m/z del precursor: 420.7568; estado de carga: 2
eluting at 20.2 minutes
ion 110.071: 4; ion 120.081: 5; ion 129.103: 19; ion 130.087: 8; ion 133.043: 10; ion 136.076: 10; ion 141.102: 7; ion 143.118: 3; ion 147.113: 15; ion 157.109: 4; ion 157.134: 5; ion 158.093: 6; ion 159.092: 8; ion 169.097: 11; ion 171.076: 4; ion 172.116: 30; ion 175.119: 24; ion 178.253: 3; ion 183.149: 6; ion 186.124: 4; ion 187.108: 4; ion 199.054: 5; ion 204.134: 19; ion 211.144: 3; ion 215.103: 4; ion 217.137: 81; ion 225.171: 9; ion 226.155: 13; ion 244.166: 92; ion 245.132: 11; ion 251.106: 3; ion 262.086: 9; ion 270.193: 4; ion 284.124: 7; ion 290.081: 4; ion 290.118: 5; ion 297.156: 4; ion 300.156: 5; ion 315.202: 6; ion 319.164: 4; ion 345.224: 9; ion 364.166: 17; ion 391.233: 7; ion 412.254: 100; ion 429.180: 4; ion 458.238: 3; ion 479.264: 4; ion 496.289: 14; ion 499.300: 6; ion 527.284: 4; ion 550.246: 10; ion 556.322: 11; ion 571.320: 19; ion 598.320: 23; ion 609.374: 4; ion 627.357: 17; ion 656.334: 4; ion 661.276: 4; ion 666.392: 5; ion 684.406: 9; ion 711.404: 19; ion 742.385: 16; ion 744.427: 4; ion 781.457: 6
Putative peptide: RLPEIGR
Probability: 90%
Lower-ranked matches: none in contention
Modifications: none; Elemental formula: C36H65N13O10; Monoisotopic mass: 839.4977 Da; Precursor error: +1.6 ppm; Matched intensity: 13%; Cleavages seen: 5 of 6; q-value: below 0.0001; Protein's organism: Moorella thermoacetica; Measured neutral mass: 839.499 Da
Identified fragments: y1 (175.119) | y3 (345.224) | y5 (571.320) | y6 (684.406) | b2 (270.193) | b4 (496.289) | b5 (609.374) | b6 (666.392) | y1-H2O (157.109) | y1-NH3 (158.093) | b4-NH3 (479.264)
Probable co-eluting peptide: MLADPAPK, charge 2, m/z 421.73; its peaks: y1 (147.113) | y2 (244.166) | b2 (245.132) | y3 (315.202) | y4 (412.254) | y5 (527.284) | y6 (598.320) | y7 (711.404)

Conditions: Derived from Moorella thermoacetica ATCC 39073. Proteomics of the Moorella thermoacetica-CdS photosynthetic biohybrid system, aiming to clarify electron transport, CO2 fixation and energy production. Sample conditions: strain: ATCC 39073. The digesting enzyme was trypsin. Instrument: Orbitrap Fusion Lumos, HCD.